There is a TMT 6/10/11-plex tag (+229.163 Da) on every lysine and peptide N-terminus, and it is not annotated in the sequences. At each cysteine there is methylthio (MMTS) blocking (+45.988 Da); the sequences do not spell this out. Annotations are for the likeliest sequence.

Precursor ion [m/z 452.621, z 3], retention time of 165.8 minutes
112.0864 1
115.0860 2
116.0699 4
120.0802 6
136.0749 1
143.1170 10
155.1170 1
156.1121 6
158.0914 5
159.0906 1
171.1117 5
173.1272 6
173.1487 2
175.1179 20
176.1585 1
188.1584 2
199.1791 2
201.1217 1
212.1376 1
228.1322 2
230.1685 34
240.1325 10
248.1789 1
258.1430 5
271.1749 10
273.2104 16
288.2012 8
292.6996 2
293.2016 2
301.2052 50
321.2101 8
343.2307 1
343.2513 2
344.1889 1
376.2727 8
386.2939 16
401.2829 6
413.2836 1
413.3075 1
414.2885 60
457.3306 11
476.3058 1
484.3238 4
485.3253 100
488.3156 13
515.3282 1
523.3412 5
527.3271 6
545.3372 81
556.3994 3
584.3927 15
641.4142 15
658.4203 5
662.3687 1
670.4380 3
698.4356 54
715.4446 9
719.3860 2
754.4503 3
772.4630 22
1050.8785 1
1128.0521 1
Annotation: 175.1179 (y1), 288.2012 (y2), 401.2829 (y3), 488.3156 (y4), 545.3372 (y5), 658.4203 (y6), 715.4446 (y7), 772.4630 (y8), 301.2052 (b1), 414.2885 (b2), 485.3253 (b3), 584.3927 (b4), 641.4142 (b5), 698.4356 (b6), 158.0914 (y1-NH3), 271.1749 (y2-NH3), 527.3271 (y5-H2O), 754.4503 (y8-H2O), 273.2104 (a1), 386.2939 (a2), 457.3306 (a3), 556.3994 (a4), 670.4380 (a6), 143.1170 (internal AV-CO), 171.1117 (internal AV), 173.1272 (internal SI-CO), 201.1217 (internal SI), 228.1322 (internal AVG), 240.1325 (internal LGS-H2O), 258.1430 (internal LGS), 112.0864 (immonium R-NH3), 230.1685 (intact tag)
First choice: ALAVGGLGSIIR [confident]
Modifications: only the fixed ones | Matched intensity: 89% | Bonds covered: 11 of 11 | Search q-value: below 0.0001 | Measured neutral mass: 1354.841 Da | Order not fixed by the main ion series: none

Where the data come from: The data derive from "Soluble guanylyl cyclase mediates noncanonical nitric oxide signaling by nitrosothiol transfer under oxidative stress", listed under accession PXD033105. Species in the dataset: Mus musculus and Rattus norvegicus. Proteins digested with trypsin, TMT 10-plex labelled, pooled, high-pH RP fractionated; biotinylated (formerly S-nitrosated) peptides enriched by avidin affinity; nano-LC C18 on Orbitrap, data-dependent CID MS/MS. Digested with trypsin. Run on Q Exactive HF.